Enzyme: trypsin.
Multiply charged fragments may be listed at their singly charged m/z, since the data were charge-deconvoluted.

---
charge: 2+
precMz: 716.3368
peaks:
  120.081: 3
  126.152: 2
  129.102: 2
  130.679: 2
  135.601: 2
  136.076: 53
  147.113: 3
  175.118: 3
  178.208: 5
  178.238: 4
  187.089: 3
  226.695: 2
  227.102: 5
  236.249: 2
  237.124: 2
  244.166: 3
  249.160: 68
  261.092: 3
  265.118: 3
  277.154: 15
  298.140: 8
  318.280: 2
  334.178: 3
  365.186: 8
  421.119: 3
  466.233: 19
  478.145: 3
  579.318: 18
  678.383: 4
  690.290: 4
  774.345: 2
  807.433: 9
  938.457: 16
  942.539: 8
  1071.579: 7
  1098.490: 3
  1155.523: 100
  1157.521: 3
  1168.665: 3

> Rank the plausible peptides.
YIGC(cam)MEVLTSMK
ID confidence: near certain

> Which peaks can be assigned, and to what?
1155.523 -> y10 | 249.160 -> a2 | 136.076 -> Imm-Y | 466.233 -> y4 | 579.318 -> y5 | 277.154 -> b2 | 807.433 -> y7 | 365.186 -> y3 | 678.383 -> y6 | 147.113 -> y1 | 478.145 -> internal GC(cam)ME | 1098.490 -> y9 | 421.119 -> internal C(cam)ME | 334.178 -> b3 | 261.092 -> internal ME | 129.102 -> y1-H2O

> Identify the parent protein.
SHC-transforming protein 1 (LOC118273746, A0A9R0DYA2, Spodoptera frugiperda), residues 32 to 43 (not unique: other genes encoding it, 2).